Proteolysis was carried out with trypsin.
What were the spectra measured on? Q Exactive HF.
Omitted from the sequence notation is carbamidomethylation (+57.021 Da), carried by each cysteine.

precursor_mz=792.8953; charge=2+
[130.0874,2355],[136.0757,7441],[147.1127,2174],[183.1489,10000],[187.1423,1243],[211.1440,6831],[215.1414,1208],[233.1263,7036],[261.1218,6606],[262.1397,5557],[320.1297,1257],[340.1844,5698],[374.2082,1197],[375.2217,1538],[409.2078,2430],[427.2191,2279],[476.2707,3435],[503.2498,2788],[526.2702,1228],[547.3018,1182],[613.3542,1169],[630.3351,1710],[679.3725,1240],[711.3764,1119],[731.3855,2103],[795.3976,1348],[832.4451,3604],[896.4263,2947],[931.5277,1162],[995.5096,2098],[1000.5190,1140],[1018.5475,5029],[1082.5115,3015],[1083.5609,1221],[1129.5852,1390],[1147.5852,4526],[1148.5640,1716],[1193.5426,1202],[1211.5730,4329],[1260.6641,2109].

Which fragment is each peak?
147.11 is y1; 262.14 is y2; 375.22 is y3; 476.27 is y4; 547.30 is y5; 795.40 is y7; 896.43 is y8; 995.51 is y9; 1211.57 is y11; 711.38 is y13^2; 261.12 is b2; 374.21 is b3; 503.25 is b4; 130.09 is y1-NH3; 832.45 is y8-CH4SO; 1018.55 is y10-CH4SO; 1147.59 is y11-CH4SO; 1260.66 is y12-CH4SO; 233.13 is a2; 183.15 is internal PL-CO; 211.14 is internal PL; 320.13 is internal TM[+15.9949]A; 340.18 is internal PLE; 427.22 is internal PLES; 136.08 is imm Y

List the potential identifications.
YPLESVTTM[+15.9949]ATIDK
Confidence in the match: 0.99
Lower-ranked matches: none close

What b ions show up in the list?
b2, b3 and b4.

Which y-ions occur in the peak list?
y1, y2, y3, y4, y5, y7, y8, y9, y11 and y13.

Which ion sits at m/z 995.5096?
For m/z 995.5096, the assignment is y9: the last 9 residues (VTTMATIDK), charge 1+.

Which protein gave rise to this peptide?
Pyruvate kinase (pyk, A0A0H2ZQE0, Streptococcus pneumoniae), residues 348 to 361.